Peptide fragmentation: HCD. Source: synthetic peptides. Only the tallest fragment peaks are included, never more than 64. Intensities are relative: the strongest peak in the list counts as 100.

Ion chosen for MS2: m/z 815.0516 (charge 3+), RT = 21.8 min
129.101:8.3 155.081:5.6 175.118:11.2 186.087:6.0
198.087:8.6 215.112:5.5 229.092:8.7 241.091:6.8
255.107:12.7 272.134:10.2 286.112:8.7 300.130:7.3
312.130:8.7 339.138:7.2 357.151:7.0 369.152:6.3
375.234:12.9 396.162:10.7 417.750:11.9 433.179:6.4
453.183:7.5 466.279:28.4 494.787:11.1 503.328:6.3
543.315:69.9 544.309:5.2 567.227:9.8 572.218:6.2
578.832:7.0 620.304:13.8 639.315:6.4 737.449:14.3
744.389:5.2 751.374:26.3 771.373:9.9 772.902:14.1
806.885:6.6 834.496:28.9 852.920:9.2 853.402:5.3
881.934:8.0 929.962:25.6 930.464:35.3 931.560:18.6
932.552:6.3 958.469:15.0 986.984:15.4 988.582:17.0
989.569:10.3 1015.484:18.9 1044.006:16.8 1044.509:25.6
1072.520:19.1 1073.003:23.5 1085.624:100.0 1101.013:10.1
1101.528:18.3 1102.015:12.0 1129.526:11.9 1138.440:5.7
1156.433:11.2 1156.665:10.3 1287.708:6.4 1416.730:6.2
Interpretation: GGAGGGGGGGPGC(+57.02)GAEMAPGPPPHKSLR
Est. probability: 99%
Mods: carbamidomethylation on C13; Chemical formula: C100H159N35O33S2; Calculated monoisotopic mass: 2442.1281 Da; Precursor mass error: +2.0 ppm; Matched intensity: 75%; Bonds covered: 22 of 27; Neutral mass: 2442.133 Da; Order not shown by the fragments: G1-A3, P11-G12, P23-H24, S26-L27
Annotation:
* 175.118 = y1 +R
* 375.234 = y3 +SL
* 503.328 = y4 +K
* 737.449 = y6 +PH
* 834.496 = y7 +P
* 417.750 = y7²⁺
* 931.560 = y8 +P
* 466.279 = y8²⁺
* 988.582 = y9 +G
* 494.787 = y9²⁺
* 1085.624 = y10 +P
* 543.315 = y10²⁺
* 1156.665 = y11 +A
* 578.832 = y11²⁺
* 1287.708 = y12 +M
* 1416.730 = y13 +E
* 744.389 = y14²⁺ +A
* 772.902 = y15²⁺ +G
* 852.920 = y16²⁺ +C(+57.02)
* 929.962 = y18²⁺ +PG
* 958.469 = y19²⁺ +G
* 986.984 = y20²⁺ +G
* 1015.484 = y21²⁺ +G
* 1044.006 = y22²⁺ +G
* 1072.520 = y23²⁺ +G
* 1101.013 = y24²⁺ +G
* 1129.526 = y25²⁺ +G
* 186.087 = b3 +GGA
* 300.130 = b5 +GG
* 357.151 = b6 +G
* 1156.433 = b16
* 339.138 = b6-H2O
* 396.162 = b7-H2O
* 453.183 = b8-H2O
* 567.227 = b10-H2O
* 1138.440 = b16-H2O
* 272.134 = a5
* 155.081 = int(GP)
* 229.092 = int(GGGG)
* 572.218 = int(PGC(+57.02)GAE)
* 930.464 = y18²⁺ iso1
* 1044.509 = y22²⁺ iso1